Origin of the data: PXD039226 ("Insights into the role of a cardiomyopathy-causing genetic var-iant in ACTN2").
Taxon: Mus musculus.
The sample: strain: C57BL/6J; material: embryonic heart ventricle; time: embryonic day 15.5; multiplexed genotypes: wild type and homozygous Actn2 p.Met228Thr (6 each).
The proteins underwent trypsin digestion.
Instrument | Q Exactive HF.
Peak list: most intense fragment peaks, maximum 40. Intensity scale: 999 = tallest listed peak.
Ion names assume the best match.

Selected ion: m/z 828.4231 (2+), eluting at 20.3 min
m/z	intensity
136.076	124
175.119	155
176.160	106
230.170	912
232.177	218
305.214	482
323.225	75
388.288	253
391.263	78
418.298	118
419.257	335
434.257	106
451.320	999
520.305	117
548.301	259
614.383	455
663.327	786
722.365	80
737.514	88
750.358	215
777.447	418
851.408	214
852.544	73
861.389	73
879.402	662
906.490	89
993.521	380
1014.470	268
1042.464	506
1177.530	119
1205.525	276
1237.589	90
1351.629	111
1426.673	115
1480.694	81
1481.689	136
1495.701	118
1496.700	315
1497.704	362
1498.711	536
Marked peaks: 136.076 is Y immonium, 305.214 is whole tag, 391.263 is a1, 419.257 is b1, 451.320 is y1, 520.305 is a2, 548.301 is b2, 614.383 is y2, 663.327 is b3, 722.365 is a4, 750.358 is b4, 777.447 is y3, 851.408 is a5, 861.389 is b5-H2O, 879.402 is b5, 906.490 is y4, 993.521 is y5, 1014.470 is a6, 1042.464 is b6, 1177.530 is a7, 1205.525 is b7, 1237.589 is y7
Candidate: (+304.21)-NEDSEYYK(+304.21)
Confidence in the match: high, 99%
Next best: none in contention
PTMs: a TMTpro tag on the N-terminus and a TMTpro tag on K8; Calculated mass: 1654.8336 Da; Precursor error: -1.2 ppm; Backbone bonds with an ion: 7 of 7; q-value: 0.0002; Measured neutral mass: 1654.832 Da; Residues the ladder does not order: none